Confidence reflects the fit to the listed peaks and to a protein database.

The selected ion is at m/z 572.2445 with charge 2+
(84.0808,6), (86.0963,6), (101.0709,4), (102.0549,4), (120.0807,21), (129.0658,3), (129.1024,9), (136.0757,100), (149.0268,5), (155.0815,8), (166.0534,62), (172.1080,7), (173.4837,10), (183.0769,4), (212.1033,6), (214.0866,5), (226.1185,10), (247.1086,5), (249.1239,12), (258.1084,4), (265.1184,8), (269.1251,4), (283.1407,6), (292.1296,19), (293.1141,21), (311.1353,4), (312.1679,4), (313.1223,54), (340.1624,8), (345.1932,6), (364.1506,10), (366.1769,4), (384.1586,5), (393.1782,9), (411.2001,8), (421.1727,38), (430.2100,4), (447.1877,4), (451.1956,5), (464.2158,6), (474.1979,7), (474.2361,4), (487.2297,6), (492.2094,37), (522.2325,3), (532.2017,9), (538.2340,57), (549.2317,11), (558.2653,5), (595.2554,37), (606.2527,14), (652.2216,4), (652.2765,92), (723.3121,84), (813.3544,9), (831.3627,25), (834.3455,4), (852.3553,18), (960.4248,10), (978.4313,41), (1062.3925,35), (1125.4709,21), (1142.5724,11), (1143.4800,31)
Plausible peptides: {"GAYEAGGPGAFM(+15.99)": "secure"}
Modified residues: oxidation on M12; Elemental formula: C50H70N12O17S; Monoisotopic mass: 1142.4703 Da; Intensity explained: 82%; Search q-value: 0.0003; Species: Homo sapiens; Residues whose order the peaks leave open: G1-A2, P8-G9
Identified fragments:
a2+	101.0709
immonium E	102.0549
immonium F	120.0807
b2+	129.0658
immonium Y	136.0757
int. GP	155.0815
y1+	166.0534
int. GGP	212.1033
int. PGA	226.1185
y2-CH4SO+	249.1239
int. EAG	258.1084
int. YE-CO	265.1184
int. GGPG	269.1251
int. AGGP	283.1407
b3+	292.1296
int. YE	293.1141
y2+	313.1223
int. AYE	364.1506
y3+	384.1586
a4+	393.1782
b4+	421.1727
a5+	464.2158
b5-H2O+	474.1979
y5-CH4SO+	474.2361
b5+	492.2094
y5+	538.2340
b6+	549.2317
y6+	595.2554
b7+	606.2527
y7+	652.2765
y8+	723.3121
b10-H2O+	813.3544
b10+	831.3627
y9-H2O+	834.3455
y9+	852.3553
b11-H2O+	960.4248
b11+	978.4313
prec+	1143.4800

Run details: The sample derives from Homo sapiens. Experimental condition: run type: fraction series; strain: SK-N-MC expressing HLA-A*02:01; material: cells; health: Ewing sarcoma; treatment: untreated; extract: HLA class I peptides (bb7.2 immunoprecipitation); fraction: 10. Was there a digestion step? No, the peptides were measured without protease treatment. Data acquired on Orbitrap Fusion.